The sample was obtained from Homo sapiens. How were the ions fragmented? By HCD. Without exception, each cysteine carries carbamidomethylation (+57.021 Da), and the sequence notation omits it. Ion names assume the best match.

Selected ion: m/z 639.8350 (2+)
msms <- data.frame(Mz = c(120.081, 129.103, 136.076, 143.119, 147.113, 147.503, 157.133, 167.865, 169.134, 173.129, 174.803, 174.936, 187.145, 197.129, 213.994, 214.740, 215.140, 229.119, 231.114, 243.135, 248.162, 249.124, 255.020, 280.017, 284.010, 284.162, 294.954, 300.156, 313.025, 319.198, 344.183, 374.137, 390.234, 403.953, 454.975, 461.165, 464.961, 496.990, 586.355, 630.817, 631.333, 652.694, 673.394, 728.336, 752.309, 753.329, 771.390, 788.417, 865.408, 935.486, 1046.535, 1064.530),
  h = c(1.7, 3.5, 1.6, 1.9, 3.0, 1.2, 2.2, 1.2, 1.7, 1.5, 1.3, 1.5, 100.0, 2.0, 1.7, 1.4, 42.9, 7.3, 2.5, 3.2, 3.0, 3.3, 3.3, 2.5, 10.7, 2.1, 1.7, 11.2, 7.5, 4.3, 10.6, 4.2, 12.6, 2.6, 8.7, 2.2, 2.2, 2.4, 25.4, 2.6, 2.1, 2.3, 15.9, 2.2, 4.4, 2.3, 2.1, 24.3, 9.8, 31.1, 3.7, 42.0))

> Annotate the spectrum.
120.081 (immonium F) | 129.103 (y1-H2O) | 147.113 (y1) | 187.145 (a2) | 197.129 (b2-H2O) | 215.140 (b2) | 243.135 (int LE) | 248.162 (y2) | 284.162 (int SPV) | 319.198 (y3) | 344.183 (b3) | 390.234 (y4) | 586.355 (y6) | 673.394 (y7) | 771.390 (y8-NH3) | 788.417 (y8) | 935.486 (y9) | 1064.530 (y10)

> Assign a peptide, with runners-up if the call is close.
TLEFDSPVAATK, firm